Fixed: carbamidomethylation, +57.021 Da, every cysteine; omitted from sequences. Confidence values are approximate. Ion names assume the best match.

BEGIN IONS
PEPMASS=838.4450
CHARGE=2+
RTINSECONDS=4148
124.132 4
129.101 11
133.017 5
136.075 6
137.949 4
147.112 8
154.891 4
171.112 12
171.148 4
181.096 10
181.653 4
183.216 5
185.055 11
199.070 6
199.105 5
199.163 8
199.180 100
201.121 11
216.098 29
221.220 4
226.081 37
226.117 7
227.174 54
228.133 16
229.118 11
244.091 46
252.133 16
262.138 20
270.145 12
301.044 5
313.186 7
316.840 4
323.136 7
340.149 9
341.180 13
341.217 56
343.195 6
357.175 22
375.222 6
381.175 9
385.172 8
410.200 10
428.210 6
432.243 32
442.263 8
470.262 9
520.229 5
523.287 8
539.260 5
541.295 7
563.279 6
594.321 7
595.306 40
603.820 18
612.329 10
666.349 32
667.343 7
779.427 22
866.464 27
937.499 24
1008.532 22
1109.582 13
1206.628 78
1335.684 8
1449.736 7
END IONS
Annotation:
y1-H2O+	129.101
Imm-Y	136.075
y1+	147.112
GL internal	171.112
PT-H2O internal	181.096
PT internal	199.105
a2+	199.180
SL internal	201.121
NE-CO internal	216.098
NE-H2O internal	226.081
b2+	227.174
IN internal	228.133
LD internal	229.118
NE internal	244.091
PTA-H2O internal	252.133
y2+	262.138
PTA internal	270.145
PTAA internal	341.180
b3+	341.217
AASL internal	343.195
INE internal	357.175
y3+	375.222
PTAAS internal	428.210
y4+	432.243
a4+	442.263
b4+	470.262
PTAASL internal	541.295
y5+	595.306
y12++	603.820
y6+	666.349
y7+	779.427
y8+	866.464
y9+	937.499
y10+	1008.532
y11+	1109.582
y12+	1206.628
y13+	1335.684
y14+	1449.736
Leading candidate: IINEPTAASLAYGLDK
Estimated probability: 99%
Runners-up: none
Elemental formula: C75H122N18O25 | Calculated mass: 1674.8829 Da | Mass error: -4.4 ppm | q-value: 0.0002 | Residues the ladder does not order: none

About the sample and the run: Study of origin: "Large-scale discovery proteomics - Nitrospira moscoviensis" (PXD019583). Derived from Nitrospira moscoviensis. Proteins were cut into peptides with trypsin. Run on Q Exactive.